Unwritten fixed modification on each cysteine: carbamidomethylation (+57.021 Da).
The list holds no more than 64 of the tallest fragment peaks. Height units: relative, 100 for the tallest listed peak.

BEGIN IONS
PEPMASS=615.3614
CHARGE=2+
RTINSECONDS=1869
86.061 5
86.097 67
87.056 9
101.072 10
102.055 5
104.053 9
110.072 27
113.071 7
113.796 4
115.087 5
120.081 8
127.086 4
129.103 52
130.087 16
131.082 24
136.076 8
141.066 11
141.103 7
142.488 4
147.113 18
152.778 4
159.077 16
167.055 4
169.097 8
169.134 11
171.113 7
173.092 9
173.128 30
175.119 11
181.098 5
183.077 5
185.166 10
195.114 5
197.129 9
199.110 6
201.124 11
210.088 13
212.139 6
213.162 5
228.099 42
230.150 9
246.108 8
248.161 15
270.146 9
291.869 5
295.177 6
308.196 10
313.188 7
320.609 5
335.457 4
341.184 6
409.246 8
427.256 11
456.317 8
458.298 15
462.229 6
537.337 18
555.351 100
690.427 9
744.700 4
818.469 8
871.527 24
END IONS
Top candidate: GTSISTKPPLTK, probability 99%
Molecular formula: C54H96N14O18; Mass error: +4.5 ppm; Bond coverage: 7 of 11; Protein: Replication factor C subunit 4 (RFC4, P35249); Residues: 7-18; Measured neutral mass: 1228.708 Da; Order taken from the database: G1-T2, S5-K7, P9-L10
Assignments: 86.097 immonium L/I, 129.103 y1-H2O+, 130.087 y1-NH3+, 131.082 a2+, 141.066 b2-H2O+, 147.113 y1+, 159.077 b2+, 173.128 int SI-CO, 195.114 int PP, 201.124 int SI, 228.099 b3-H2O+, 230.150 y2-H2O+, 246.108 b3+, 248.161 y2+, 308.196 int PPL, 341.184 b4-H2O+, 409.246 int PPLT, 458.298 y4+, 537.337 y5-H2O+, 555.351 y5+, 871.527 y8+

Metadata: The biological material was derived from Homo sapiens. Proteins were digested with trypsin. MS/MS on Q Exactive, fragmentation by HCD.